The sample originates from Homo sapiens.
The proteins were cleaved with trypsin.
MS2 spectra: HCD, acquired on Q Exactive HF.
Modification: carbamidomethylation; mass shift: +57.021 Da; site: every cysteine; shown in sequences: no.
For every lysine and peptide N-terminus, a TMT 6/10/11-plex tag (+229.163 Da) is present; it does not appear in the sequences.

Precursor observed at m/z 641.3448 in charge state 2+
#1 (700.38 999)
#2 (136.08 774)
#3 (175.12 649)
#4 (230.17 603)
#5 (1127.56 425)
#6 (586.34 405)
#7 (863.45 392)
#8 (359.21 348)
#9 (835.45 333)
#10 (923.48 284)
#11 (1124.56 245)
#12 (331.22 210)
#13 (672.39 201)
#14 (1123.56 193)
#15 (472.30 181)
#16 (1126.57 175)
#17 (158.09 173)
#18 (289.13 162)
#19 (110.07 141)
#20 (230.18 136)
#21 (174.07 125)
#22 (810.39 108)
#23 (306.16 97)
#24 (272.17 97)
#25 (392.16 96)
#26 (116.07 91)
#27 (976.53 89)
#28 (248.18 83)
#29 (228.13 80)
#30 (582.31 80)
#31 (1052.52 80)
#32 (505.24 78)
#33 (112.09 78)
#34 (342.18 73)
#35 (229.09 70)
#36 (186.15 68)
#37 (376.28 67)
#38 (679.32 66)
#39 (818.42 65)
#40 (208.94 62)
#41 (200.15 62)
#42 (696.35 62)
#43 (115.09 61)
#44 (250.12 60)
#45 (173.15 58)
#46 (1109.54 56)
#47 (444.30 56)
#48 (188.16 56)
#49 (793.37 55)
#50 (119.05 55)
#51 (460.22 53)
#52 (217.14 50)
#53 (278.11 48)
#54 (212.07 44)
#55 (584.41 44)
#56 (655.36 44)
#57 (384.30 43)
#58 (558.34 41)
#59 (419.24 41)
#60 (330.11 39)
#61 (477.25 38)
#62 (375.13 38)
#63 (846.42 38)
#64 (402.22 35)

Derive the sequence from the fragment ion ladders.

The precursor appears at m/z 641.3448 with charge 2+; its neutral mass is 1280.675 Da.

Starting from water plus a proton (19.018), the y series reads from the C-terminus:
y1 175.12: +156.10 = R
y2 306.16: +131.04 = M
y3 419.24: +113.08 = L/I
y4 582.31: +163.07 = Y
y5 696.35: +114.04 = N
y6 810.39: +114.04 = N
y7 923.48: +113.09 = L/I
Beyond the last y ion, up to the whole peptide (MH+): 358.20 = E with the terminal +229.16

b ions read from the N-terminal end; the starting point is a proton (1.007):
b1 359.21: +358.20 = E with the terminal +229.16
b2 472.30: +113.09 = L/I
b3 586.34: +114.04 = N
b4 700.38: +114.04 = N
b5 863.45: +163.07 = Y
b6 976.53: +113.08 = L/I
What remains between the final b ion and the whole peptide (MH+, less water)? 287.14 = possibly M + R, or T + W (order not shown)

The match is ELNNYIMR (calculated mass 1280.675 Da). Caveat: nothing in these steps tells L from I.

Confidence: 0.99
Matched peaks:
y1: 175.12
y2: 306.16
y3: 419.24
y4: 582.31
y5: 696.35
y6: 810.39
y7: 923.48
b1: 359.21
b2: 472.30
b3: 586.34
b4: 700.38
b5: 863.45
b6: 976.53
y1-NH3: 158.09
y2-NH3: 289.13
y3-NH3: 402.22
y5-NH3: 679.32
y6-NH3: 793.37
b5-NH3: 846.42
a1: 331.22
a2: 444.30
a3: 558.34
a4: 672.39
a5: 835.45
int. LN: 228.13
int. NN: 229.09
int. NY-CO: 250.12
int. NY: 278.11
int. LNN: 342.18
int. NNY: 392.16
int. LNNY: 505.24
imm. R-NH3: 112.09
imm. Y: 136.08
cleaved tag: 230.17